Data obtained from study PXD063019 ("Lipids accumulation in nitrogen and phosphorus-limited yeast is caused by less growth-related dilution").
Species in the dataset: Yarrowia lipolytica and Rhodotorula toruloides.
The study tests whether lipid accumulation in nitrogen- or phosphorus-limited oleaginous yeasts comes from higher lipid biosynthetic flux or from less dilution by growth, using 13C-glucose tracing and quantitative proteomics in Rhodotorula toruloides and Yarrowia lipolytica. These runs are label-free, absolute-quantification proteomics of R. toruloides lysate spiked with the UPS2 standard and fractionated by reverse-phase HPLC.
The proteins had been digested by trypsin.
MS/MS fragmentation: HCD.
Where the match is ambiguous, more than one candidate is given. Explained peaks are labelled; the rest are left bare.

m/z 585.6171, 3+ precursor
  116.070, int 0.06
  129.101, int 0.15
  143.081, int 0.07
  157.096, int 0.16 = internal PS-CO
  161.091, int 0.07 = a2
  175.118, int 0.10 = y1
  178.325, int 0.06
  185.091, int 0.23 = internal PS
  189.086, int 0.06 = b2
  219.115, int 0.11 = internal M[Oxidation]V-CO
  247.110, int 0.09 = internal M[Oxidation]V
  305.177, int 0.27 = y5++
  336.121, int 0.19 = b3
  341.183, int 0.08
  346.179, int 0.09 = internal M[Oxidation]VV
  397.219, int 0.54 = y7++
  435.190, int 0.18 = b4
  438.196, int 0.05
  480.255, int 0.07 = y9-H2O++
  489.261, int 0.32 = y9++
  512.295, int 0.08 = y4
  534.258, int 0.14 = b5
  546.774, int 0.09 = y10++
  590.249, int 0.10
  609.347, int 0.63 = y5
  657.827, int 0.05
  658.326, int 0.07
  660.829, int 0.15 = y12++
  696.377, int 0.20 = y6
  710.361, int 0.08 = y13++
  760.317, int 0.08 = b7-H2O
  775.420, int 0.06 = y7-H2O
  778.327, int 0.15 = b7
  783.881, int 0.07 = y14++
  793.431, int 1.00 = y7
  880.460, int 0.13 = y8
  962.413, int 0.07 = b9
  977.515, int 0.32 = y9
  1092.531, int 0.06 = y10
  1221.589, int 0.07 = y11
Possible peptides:
#1 STM[Oxidation]VVEDPSPSPSIHR, 60%
#2 STM[Oxidation]VVEDPSPSPTVHR, 40%
More than one peptide fits the precursor and some of the fragments.
Observed mass: 1753.829 Da